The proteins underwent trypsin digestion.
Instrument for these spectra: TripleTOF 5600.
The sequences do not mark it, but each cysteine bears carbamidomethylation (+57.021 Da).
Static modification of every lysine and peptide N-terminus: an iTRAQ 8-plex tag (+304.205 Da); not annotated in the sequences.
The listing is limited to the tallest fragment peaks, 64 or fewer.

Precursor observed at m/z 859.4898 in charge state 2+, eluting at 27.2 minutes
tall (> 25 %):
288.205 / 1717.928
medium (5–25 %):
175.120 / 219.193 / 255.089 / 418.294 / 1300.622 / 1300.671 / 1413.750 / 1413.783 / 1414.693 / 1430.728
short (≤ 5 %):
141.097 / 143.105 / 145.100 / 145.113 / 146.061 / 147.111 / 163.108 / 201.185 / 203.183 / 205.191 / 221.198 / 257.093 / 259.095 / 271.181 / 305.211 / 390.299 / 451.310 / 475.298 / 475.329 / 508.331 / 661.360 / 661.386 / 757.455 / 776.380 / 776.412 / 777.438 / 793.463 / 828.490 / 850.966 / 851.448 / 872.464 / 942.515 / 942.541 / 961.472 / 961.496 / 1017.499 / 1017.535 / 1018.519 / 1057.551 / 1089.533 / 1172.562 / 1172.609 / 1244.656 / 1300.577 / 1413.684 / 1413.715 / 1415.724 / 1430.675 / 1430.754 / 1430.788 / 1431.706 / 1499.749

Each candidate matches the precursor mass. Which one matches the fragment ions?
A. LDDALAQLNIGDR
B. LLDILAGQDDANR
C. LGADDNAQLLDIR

Select C (LGADDNAQLLDIR).

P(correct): 99%
Fragment assignments:
mz,ion
175.120,y1
288.205,y2
757.455,y6
828.490,y7
942.541,y8
1057.551,y9
1172.609,y10
1300.671,y12
418.294,b1
475.329,b2
661.386,b4
776.412,b5
961.496,b7
1089.533,b8
1430.754,b11
271.181,y2-17
1413.715,b11-17
390.299,a1
850.966,parent-17^2+